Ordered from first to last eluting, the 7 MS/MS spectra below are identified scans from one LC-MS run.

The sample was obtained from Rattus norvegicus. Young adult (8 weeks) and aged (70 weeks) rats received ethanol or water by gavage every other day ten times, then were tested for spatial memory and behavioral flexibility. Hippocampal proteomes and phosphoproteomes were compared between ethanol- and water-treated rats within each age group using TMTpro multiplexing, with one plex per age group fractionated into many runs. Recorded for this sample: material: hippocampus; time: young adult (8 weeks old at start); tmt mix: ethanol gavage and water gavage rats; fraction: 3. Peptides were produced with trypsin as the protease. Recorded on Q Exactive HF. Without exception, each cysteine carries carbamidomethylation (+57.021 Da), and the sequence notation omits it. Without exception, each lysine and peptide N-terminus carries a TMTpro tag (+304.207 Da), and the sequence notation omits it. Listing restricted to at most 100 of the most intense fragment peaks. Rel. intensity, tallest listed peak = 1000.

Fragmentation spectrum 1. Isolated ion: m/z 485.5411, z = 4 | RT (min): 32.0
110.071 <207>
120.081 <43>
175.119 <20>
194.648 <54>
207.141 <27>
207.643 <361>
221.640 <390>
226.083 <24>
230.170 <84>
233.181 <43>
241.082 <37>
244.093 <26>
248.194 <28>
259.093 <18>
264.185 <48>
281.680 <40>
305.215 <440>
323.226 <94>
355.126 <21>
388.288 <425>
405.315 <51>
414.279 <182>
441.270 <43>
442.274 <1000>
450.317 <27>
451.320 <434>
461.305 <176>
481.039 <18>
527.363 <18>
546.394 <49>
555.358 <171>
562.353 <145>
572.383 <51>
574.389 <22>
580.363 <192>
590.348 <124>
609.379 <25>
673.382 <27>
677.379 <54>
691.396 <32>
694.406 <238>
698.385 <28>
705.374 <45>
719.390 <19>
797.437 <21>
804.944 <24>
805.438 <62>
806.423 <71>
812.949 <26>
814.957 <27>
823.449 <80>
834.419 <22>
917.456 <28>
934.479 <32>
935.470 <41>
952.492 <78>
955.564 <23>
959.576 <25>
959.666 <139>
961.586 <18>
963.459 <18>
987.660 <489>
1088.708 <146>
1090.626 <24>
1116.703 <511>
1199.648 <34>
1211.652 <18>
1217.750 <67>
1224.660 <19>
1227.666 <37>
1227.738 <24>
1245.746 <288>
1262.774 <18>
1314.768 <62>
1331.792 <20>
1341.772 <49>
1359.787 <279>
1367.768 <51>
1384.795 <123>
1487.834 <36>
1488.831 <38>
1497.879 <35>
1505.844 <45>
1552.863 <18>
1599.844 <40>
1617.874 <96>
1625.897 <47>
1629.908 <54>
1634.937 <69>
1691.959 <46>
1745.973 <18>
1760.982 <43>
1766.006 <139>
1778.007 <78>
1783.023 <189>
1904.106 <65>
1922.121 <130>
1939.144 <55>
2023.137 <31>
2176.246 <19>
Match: HLKEENEK
Chance of being right: 0.99
Organism: Rattus norvegicus
Identified fragments:
  110.07 imm H
  221.64 b1(2+)
  226.08 EN-H2O internal
  241.08 EE-H2O internal
  244.09 EN internal
  259.09 EE internal
  281.68 y2-H2O(2+)
  305.22 tag ion
  414.28 a1
  442.27 b1
  451.32 y1
  481.04 precursor-H2O(4+)
  527.36 a2
  546.39 LK internal
  555.36 b2
  562.35 y2-H2O
  580.36 y2
  673.38 KEE-H2O internal
  677.38 y3-NH3
  691.40 KEE internal
  694.41 y3
  805.44 y4-H2O
  806.42 y4-NH3
  823.45 y4
  934.48 y5-H2O
  935.47 y5-NH3
  952.49 y5
  959.67 a3
  987.66 b3
  1088.71 a4
  1116.70 b4
  1217.75 a5
  1227.74 b5-H2O
  1245.75 b5
  1331.79 a6
  1341.77 b6-H2O
  1359.79 b6
  1367.77 y6-NH3
  1384.80 y6
  1488.83 b7
  1497.88 y7
  1939.14 precursor

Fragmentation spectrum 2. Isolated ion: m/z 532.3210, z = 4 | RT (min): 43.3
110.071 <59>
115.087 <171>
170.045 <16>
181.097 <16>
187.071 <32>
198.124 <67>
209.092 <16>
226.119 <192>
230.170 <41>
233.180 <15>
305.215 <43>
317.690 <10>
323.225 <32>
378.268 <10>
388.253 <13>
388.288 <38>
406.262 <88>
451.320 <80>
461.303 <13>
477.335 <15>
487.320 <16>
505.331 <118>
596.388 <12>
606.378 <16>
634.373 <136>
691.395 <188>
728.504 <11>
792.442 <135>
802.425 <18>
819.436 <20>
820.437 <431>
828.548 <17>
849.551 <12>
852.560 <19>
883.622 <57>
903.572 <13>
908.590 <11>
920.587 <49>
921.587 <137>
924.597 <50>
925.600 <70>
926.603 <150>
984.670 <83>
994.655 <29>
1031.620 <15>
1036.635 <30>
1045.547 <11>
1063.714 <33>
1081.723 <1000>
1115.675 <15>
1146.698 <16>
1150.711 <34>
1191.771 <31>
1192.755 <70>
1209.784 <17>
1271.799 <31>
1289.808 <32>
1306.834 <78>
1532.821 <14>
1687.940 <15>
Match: TVEGEPQPTKK
Chance of being right: 0.99
Organism: Rattus norvegicus
Identified fragments:
  187.07 EG internal
  198.12 PQ-CO internal
  226.12 PQ internal
  305.22 tag ion
  378.27 a1
  406.26 b1
  451.32 y1
  477.34 a2
  487.32 b2-H2O
  505.33 b2
  596.39 y5-H2O(2+)
  606.38 a3
  634.37 b3
  691.40 b4
  792.44 a5
  802.43 b5-H2O
  820.44 b5
  883.62 y2
  984.67 y3
  1045.55 b7
  1063.71 y4-H2O
  1081.72 y4
  1191.77 y5-H2O
  1192.76 y5-NH3
  1209.78 y5
  1289.81 y6-NH3
  1306.83 y6

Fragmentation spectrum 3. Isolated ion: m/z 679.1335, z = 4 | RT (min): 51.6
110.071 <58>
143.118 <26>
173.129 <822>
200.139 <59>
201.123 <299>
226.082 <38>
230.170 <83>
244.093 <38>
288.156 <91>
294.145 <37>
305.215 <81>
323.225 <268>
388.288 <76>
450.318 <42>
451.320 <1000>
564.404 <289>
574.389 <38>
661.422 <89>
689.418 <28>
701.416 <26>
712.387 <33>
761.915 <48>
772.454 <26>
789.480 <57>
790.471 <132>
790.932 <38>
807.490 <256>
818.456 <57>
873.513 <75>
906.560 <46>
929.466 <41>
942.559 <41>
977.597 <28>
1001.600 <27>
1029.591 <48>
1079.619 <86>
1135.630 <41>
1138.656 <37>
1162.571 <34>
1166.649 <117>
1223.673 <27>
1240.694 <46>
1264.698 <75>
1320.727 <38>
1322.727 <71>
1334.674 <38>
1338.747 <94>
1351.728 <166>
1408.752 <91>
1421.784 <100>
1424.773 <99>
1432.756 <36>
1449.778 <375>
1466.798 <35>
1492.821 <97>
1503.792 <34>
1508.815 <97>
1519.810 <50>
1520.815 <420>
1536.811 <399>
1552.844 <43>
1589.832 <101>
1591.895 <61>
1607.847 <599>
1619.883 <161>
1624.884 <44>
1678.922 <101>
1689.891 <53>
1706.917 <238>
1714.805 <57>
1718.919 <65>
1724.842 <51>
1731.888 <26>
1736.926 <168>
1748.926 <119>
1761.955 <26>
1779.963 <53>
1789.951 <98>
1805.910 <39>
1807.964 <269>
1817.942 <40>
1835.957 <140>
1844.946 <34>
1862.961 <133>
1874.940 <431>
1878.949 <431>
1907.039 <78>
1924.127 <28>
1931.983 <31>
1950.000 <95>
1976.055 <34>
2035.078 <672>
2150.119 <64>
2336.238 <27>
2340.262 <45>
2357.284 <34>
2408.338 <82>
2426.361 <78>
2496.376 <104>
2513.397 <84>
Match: TVSPGSVSPIHGQGQAVENLK
Chance of being right: 0.90
Identified fragments:
  110.07 imm H
  305.22 tag ion
  451.32 y1
  564.40 y2
  661.42 y3-NH3
  689.42 b4
  789.48 y4-H2O
  790.47 y4-NH3
  807.49 y4
  906.56 y5
  977.60 y6
  1466.80 y11-H2O
  1718.92 b15-H2O
  1736.93 b15
  1779.96 a16
  1789.95 b16-H2O
  1807.96 b16
  1907.04 b17
  2150.12 b19
Another precursor seems to contribute: SIRPDNMSEYSK, charge 3, m/z 679.03; its peaks: y3 701.42, b5 873.51, y7 1162.57, b9 1334.67

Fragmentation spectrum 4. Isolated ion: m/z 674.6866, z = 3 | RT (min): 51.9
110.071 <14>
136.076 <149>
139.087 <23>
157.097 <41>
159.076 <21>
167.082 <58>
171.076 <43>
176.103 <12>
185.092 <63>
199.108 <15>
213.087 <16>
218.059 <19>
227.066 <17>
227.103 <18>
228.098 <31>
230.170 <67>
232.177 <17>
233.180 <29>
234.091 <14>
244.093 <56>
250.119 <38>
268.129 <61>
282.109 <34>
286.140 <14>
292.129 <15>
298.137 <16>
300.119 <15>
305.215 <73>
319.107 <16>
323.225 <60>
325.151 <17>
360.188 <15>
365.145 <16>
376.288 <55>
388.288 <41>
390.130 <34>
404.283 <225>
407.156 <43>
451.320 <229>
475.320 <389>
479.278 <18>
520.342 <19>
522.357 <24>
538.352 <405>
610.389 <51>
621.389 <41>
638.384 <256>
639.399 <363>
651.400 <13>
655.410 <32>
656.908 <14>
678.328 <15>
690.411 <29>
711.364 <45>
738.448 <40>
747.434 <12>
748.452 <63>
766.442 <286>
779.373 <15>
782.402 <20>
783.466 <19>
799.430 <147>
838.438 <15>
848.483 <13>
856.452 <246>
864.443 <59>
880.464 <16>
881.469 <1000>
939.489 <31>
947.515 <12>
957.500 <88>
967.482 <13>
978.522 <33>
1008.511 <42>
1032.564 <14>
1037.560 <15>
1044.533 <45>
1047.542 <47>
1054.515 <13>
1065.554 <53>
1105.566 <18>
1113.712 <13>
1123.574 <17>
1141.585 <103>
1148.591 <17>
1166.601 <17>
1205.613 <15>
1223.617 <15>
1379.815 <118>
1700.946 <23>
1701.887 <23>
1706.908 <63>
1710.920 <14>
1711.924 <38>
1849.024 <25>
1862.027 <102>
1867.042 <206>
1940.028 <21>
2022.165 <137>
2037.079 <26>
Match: VAYQDPSTGCTSK
Chance of being right: 0.99
Organism: Rattus norvegicus
Identified fragments:
  136.08 imm Y
  157.10 PS-CO internal
  159.08 TG internal
  167.08 PS-H2O internal
  185.09 PS internal
  213.09 DP internal
  218.06 GC internal
  244.09 QD internal
  268.13 PST-H2O internal
  282.11 DPS-H2O internal
  286.14 PST internal
  292.13 YQ internal
  300.12 DPS internal
  305.22 tag ion
  319.11 TGC internal
  376.29 a1
  404.28 b1
  407.16 YQD internal
  451.32 y1
  475.32 b2
  520.34 y2-H2O
  538.35 y2
  610.39 a3
  621.39 y3-H2O
  638.38 b3
  639.40 y3
  738.45 a4
  766.44 b4
  782.40 y4-NH3
  799.43 y4
  838.44 y5-H2O
  856.45 y5
  864.44 b5-NH3
  881.47 b5
  939.49 y6-H2O
  957.50 y6
  978.52 b6
  1037.56 a7
  1044.53 y7
  1047.54 b7-H2O
  1065.55 b7
  1123.57 y8-H2O
  1141.59 y8
  1148.59 b8-H2O
  1166.60 b8
  1205.61 b9-H2O
  1223.62 b9

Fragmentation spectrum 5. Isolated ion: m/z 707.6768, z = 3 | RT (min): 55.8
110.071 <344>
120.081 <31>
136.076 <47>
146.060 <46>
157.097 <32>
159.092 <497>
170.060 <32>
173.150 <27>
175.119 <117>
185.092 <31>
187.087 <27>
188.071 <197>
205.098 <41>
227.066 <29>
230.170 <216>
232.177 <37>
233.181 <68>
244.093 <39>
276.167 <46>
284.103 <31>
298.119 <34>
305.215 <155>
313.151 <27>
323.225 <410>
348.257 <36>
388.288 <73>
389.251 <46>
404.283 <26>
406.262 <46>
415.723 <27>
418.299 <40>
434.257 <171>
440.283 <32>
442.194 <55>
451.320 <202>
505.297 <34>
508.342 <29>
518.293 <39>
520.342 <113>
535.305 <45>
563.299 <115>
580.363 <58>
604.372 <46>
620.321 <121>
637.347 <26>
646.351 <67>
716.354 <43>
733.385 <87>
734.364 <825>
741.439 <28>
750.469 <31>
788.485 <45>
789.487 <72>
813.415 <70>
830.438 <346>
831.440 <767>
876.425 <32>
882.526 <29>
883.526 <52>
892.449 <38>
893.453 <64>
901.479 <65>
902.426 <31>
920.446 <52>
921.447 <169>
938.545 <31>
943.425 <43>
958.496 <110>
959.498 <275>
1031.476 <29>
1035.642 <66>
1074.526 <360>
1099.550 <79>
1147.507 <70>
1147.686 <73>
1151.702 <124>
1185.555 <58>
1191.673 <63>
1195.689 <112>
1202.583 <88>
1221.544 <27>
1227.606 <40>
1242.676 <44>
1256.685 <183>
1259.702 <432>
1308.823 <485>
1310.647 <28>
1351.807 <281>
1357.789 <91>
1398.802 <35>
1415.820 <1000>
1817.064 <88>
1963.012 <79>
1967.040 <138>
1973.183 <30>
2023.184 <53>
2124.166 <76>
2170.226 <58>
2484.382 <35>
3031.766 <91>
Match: EEGNWQDGAPSQEITR
Chance of being right: 0.99
Organism: Rattus norvegicus
Identified fragments:
  159.09 imm W
  175.12 y1
  244.09 DGA internal
  276.17 y2
  305.22 tag ion
  313.15 PSQ internal
  389.25 y3
  406.26 a1
  415.72 y7(2+)
  434.26 b1
  442.19 PSQE internal
  518.29 y4
  535.31 a2
  563.30 b2
  620.32 b3
  646.35 y5
  716.35 b4-H2O
  733.39 y6
  734.36 b4
  813.42 y7-NH3
  830.44 y7
  892.45 a5
  901.48 y8
  902.43 b5-H2O
  920.45 b5
  958.50 y9
  1031.48 b6-NH3

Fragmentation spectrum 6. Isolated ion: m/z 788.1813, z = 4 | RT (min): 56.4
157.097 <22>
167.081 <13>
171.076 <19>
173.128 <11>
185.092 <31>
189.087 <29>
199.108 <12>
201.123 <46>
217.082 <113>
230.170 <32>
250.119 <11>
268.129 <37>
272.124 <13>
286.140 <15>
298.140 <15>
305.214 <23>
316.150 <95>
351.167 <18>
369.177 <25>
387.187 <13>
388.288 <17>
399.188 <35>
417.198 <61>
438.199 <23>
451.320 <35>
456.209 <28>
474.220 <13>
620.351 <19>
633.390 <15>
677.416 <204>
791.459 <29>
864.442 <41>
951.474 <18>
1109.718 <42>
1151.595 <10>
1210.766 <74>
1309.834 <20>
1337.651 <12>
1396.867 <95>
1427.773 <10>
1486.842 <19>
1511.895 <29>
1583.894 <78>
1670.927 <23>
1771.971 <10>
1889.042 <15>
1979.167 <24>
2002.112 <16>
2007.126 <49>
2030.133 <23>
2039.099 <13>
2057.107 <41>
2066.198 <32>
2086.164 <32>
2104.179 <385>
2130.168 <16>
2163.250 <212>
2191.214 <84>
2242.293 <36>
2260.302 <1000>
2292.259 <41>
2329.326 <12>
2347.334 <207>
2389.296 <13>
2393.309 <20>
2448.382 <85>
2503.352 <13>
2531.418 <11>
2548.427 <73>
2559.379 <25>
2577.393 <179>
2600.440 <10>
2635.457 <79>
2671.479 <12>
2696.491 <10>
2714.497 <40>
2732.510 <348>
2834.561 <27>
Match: TDVTPSTTSPPSYDSVTKPEK
Chance of being right: 0.90
Organism: Rattus norvegicus
Identified fragments:
  305.21 tag ion
  451.32 y1
  677.42 y3
  1109.72 y4
  1210.77 y5
  1309.83 y6
  1396.87 y7
  1511.90 y8

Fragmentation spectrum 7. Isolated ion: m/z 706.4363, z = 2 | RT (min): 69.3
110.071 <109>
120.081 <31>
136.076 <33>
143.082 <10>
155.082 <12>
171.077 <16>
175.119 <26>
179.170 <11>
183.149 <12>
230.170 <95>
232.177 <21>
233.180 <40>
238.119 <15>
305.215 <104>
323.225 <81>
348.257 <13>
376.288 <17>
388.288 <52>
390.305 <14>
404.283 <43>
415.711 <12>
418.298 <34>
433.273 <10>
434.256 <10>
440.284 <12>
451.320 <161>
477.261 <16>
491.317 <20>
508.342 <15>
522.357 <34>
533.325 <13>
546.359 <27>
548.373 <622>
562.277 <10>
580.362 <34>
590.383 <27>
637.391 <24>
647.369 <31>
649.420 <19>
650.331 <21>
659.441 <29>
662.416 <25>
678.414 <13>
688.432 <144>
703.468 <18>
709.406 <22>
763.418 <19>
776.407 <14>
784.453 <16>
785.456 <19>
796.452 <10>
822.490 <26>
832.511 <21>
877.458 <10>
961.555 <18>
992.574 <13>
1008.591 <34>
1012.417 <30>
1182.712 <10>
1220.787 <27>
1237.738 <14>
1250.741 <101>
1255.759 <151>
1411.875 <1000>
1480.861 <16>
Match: VSVLEEK
Chance of being right: 0.90
Identified fragments:
  305.22 tag ion
  376.29 a1
  404.28 b1
  451.32 y1
  491.32 b2
  580.36 y2
  590.38 b3
  703.47 b4
  709.41 y3
  822.49 y4
  832.51 b5
  961.56 b6
  1008.59 y6
  1411.88 precursor